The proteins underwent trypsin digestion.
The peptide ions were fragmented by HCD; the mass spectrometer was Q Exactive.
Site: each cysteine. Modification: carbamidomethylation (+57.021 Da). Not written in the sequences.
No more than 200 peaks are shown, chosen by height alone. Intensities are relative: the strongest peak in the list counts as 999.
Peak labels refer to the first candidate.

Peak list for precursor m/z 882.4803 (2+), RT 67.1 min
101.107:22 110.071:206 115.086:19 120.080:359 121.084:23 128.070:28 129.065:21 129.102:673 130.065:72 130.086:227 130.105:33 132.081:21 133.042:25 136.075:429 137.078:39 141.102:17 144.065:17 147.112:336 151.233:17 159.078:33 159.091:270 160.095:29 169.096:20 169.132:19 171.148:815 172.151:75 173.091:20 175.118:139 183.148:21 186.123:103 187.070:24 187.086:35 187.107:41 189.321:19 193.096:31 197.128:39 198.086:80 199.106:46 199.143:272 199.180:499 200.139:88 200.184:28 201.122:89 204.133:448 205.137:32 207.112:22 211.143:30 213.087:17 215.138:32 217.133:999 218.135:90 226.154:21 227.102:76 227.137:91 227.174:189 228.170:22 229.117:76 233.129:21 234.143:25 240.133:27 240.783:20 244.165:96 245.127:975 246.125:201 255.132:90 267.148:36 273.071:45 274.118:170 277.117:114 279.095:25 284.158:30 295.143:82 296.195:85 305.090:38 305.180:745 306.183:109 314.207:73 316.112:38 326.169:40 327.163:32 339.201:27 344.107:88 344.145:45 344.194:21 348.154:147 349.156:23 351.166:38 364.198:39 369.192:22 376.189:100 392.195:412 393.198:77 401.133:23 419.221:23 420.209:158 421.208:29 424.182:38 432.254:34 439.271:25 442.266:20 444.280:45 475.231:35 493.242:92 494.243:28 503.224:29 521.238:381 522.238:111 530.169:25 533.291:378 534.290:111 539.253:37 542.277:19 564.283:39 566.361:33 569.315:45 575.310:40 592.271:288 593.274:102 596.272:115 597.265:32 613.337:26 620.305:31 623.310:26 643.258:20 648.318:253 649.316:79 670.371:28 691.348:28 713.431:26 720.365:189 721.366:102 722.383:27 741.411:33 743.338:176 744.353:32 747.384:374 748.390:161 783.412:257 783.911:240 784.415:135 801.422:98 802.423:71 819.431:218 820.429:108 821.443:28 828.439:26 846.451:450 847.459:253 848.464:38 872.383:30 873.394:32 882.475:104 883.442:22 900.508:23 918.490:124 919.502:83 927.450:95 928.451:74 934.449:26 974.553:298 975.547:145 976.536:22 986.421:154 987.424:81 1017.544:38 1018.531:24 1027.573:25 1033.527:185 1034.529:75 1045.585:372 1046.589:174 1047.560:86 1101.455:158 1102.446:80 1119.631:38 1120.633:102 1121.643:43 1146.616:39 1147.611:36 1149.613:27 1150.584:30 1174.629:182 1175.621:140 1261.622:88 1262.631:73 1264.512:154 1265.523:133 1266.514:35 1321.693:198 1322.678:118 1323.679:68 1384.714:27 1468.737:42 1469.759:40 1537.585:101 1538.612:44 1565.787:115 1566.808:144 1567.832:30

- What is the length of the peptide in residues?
  Residues: 16.

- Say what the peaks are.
  imm K	101.11
imm F	120.08
imm F M+1	121.08
y_1-H2O	129.10
y_1-NH3	130.09
y_1-H2O M+1	130.11
y_1	147.11
a_2	171.15
a_2 M+1	172.15
y_2-H2O	186.12
y_2-NH3	187.11
b_2	199.14
y_2	204.13
y_2 M+1	205.14
b_3	296.20
y_3	305.18
y_3 M+1	306.18
DLD internal	344.15
VPF internal	344.19
FEA internal	348.15
FEA internal M+1	349.16
PFF internal	392.20
PFF internal M+1	393.20
y_4	420.21
y_4 M+1	421.21
FFE internal	424.18
KVVD internal	442.27
PFFE internal	521.24
PFFE internal M+1	522.24
y_5	533.29
y_5 M+1	534.29
PFFEA internal	592.27
PFFEA internal M+1	593.27
y_6	648.32
y_6 M+1	649.32
PFFEAK internal	720.37
PFFEAK internal M+1	721.37
y_7	747.38
y_7 M+1	748.39
y_14²⁺	783.41
y_14²⁺ M+1	783.91
y_14²⁺ M+2	784.42
y_8-H2O	828.44
y_8	846.45
y_8 M+1	847.46
y_8 M+2	848.46
prec²⁺	882.48
y_9	974.55
y_10-H2O	1027.57
y_10	1045.59
y_10 M+1	1046.59
y_11	1174.63
y_12	1321.69

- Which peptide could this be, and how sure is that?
  VVPFFEAKVVDLDTGK - 0.99

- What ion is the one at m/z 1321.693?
  That's y_12 at m/z 1321.693, in other words the last 12 residues (FEAKVVDLDTGK), charge 1+.

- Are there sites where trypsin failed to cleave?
  The sequence shows 1: after K8.

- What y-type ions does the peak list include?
  y1, y2, y3, y4, y5, y6, y7, y8, y9, y10, y11, y12 and y14.

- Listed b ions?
  b2 and b3.